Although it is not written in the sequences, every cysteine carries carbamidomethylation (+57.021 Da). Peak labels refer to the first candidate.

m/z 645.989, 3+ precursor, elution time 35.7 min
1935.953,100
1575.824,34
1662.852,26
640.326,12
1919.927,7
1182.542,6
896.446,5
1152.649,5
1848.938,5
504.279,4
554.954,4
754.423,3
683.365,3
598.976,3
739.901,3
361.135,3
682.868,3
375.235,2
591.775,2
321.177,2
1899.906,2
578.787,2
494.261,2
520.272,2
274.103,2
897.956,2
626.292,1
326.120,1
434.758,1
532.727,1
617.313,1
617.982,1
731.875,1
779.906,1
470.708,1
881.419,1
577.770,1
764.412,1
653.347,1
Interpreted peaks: 274.103 = b3 | 321.177 = y5++ | 361.135 = b4 | 375.235 = y3 | 470.708 = b9++ | 504.279 = y4 | 554.954 = y14+++ | 591.775 = b11++ | 682.868 = y11++ | 683.365 = y11++ iso1 | 739.901 = y12++ | 754.423 = y6 | 779.906 = y13-NH3++ | 881.419 = b16++ | 896.446 = y15++ | 1152.649 = y9 | 1182.542 = b11 | 1575.824 = y13 | 1662.852 = y14 | 1848.938 = y16 | 1935.953 = precursor
Rank 1: SGESPNPDRELIHESLR
Reliability: 99%
Mods: none; Chemical formula: C80H130N26O30; Theoretical neutral mass: 1934.9446 Da; Share of listed intensity explained: 83%; Precursor neutral mass: 1934.945 Da; Order not shown by the fragments: P7-D8, E10-L11, S15-L16

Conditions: Sample species: Flavobacterium johnsoniae. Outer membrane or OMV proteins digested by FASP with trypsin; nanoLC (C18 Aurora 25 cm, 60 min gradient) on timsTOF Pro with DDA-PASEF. Enzymatic digestion was performed using trypsin. Instrument for these spectra: timsTOF Pro.